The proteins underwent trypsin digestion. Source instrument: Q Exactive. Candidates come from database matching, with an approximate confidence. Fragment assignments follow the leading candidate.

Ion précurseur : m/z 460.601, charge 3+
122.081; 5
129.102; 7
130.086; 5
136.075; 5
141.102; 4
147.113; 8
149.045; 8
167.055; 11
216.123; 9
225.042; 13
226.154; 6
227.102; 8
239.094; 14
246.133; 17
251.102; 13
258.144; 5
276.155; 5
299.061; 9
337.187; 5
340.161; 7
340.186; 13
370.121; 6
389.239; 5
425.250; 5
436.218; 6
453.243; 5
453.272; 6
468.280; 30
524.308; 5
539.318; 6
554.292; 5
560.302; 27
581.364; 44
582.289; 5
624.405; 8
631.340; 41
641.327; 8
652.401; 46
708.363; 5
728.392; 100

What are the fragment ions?
147.113	y1
276.155	y2
389.239	y3
560.302	y5
631.340	y6
728.392	y7
226.154	b2
468.280	b4
581.364	b5
652.401	b6
129.102	y1-H2O
130.086	y1-NH3
258.144	y2-H2O
337.187	b3-H2O
624.405	a6
227.102	int PE
340.161	int PAGN
340.186	int PEL
453.243	int PAGNL
453.272	int PELL
524.308	int PELLA
582.289	int PAGNLE

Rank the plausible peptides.
1. KPELLAPAGNLEK | confident

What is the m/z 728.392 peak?
m/z 728.392, ion y7, the last 7 residues (PAGNLEK), charge 1+.

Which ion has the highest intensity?
The m/z 728.392 peak is y7, meaning the last 7 residues (PAGNLEK), charge 1+.

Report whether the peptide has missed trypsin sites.
No site was missed.

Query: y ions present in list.
y1, y2, y3, y5, y6 and y7.